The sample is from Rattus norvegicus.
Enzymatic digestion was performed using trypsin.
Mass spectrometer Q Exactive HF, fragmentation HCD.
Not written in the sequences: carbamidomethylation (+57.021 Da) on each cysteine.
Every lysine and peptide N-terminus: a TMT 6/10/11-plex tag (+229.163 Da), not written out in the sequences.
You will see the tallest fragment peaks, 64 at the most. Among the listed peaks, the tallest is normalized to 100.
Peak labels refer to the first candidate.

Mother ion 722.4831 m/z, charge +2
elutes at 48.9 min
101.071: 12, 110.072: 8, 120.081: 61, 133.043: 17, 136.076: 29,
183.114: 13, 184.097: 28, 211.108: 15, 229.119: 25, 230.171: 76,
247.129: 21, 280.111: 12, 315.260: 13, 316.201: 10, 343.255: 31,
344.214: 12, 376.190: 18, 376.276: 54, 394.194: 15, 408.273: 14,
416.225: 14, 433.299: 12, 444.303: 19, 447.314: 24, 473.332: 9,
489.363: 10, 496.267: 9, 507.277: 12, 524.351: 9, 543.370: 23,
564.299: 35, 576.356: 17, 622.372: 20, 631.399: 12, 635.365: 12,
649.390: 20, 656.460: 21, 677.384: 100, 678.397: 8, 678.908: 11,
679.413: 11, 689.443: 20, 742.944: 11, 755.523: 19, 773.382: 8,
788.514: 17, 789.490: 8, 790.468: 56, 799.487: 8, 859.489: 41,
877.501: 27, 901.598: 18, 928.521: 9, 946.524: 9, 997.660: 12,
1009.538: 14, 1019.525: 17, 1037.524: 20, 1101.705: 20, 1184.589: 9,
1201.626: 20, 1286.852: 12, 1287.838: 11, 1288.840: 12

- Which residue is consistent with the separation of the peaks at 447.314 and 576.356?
  Delta = 129.042; match: glutamate (E) (residue mass 129.043).

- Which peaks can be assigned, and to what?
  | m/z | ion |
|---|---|
| 376.276 | y1 |
| 447.314 | y2 |
| 576.356 | y3 |
| 689.443 | y4 |
| 788.514 | y5 |
| 901.598 | y6 |
| 1101.705 | y8 |
| 343.255 | b1 |
| 444.303 | b2 |
| 543.370 | b3 |
| 656.460 | b4 |
| 755.523 | b5 |
| 997.660 | b7 |
| 315.260 | a1 |
| 230.171 | tag ion |

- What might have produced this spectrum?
  LTVIVLEAK 99%

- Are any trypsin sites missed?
  The peptide contains none.

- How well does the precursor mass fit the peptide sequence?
  By calculation the m/z is 722.4812, which means an error of +2.7 ppm.

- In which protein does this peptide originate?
  Synaptotagmin-5 (Syt5, P47861), residues 256 to 264.